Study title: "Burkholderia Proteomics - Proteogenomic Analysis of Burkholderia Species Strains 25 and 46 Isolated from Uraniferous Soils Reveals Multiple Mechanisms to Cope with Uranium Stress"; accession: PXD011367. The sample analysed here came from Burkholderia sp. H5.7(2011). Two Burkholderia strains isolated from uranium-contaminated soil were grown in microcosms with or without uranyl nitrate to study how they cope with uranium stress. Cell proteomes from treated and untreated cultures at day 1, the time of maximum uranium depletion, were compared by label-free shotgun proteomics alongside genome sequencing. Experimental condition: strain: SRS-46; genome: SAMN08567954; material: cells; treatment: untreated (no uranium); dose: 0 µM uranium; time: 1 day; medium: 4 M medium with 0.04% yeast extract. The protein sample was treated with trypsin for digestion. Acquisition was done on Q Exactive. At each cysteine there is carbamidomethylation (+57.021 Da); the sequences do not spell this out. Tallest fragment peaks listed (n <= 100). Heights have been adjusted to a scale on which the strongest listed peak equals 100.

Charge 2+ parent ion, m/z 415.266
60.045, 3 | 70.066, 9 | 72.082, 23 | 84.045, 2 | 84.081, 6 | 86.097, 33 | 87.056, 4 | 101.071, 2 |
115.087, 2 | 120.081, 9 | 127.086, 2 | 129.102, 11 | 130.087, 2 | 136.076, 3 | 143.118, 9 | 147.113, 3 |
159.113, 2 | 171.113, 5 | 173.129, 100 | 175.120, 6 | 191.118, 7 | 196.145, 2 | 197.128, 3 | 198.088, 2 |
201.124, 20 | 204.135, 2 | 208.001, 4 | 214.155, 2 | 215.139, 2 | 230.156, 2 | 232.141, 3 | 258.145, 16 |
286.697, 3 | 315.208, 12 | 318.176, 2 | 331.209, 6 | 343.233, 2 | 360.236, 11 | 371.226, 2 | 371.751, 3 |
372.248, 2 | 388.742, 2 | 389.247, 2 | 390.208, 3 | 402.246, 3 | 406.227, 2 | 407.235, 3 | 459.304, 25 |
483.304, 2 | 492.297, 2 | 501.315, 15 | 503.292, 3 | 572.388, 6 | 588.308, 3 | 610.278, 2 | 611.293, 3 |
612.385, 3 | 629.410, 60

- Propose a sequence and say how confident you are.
  - SLGLVGRK 99%

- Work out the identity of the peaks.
  y1 147.113
y3 360.236
y4 459.304
y4++ 230.156
y5 572.388
y5++ 286.697
y6 629.410
y6++ 315.208
y7++ 371.751
b2 201.124
b3 258.145
b4 371.226
y1-H2O 129.102
y1-NH3 130.087
y6-NH3 612.385
a1 60.045
a2 173.129
a4 343.233
int(LG-CO) 143.118
int(LG) 171.113
imm V 72.082
imm K-NH3 84.081
imm L/I 86.097

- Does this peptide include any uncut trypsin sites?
  1: after R7.